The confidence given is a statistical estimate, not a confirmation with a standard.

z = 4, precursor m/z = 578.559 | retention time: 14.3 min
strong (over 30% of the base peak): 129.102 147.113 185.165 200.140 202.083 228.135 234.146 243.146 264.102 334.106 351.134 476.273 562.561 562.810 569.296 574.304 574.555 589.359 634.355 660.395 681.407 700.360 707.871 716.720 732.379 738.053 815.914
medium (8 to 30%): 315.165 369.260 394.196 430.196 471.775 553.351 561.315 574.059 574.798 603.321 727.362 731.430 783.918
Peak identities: [(147.113, "y1 +K"), (234.146, "y2 +S"), (476.273, "y4 +LE"), (589.359, "y5 +L"), (660.395, "y6 +A"), (731.430, "y7 +A"), (634.355, "y12++"), (707.871, "y13++ +M[Oxidation]"), (815.914, "y15++ +SE"), (700.360, "y19+++"), (738.053, "y20+++ +L"), (369.260, "b3 +VLR"), (553.351, "b5 +PS"), (681.407, "b6 +Q"), (129.102, "y1-H2O"), (185.165, "a2"), (562.561, "precursor-CH4SO++++"), (574.059, "precursor-H2O++++"), (574.304, "precursor-NH3++++"), (200.140, "internal KA"), (315.165, "internal DKA"), (334.106, "internal EM[Oxidation]G"), (562.810, "precursor-CH4SO++++ 13C"), (574.555, "precursor-NH3++++ 13C")]
Peptide call: VLRPSQSEM[Oxidation]GHVDKAALLESK
Confidence: 99%
Elemental formula: C98H167N29O33S
Monoisotopic mass: 2310.2002 Da
Cleavages seen: 13 of 20
Protein match: Glutamyl-tRNA(Gln) amidotransferase subunit E (gatE, Q6LXT2)
Residues: 46-66
Organism: Methanococcus maripaludis
Order taken from the database: P4-S5, S7-E8, G10-K14, L18-E19

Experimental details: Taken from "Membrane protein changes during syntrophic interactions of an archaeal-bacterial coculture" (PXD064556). Organisms in this study: Nitratidesulfovibrio vulgaris str. Hildenborough and Methanococcus maripaludis S2. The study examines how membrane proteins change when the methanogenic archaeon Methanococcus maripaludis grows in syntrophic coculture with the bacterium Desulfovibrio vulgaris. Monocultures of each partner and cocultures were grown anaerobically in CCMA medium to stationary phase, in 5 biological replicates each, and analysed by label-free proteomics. Protease used: trypsin. Fragmentation was carried out by HCD, with Orbitrap Exploris 480 as the instrument.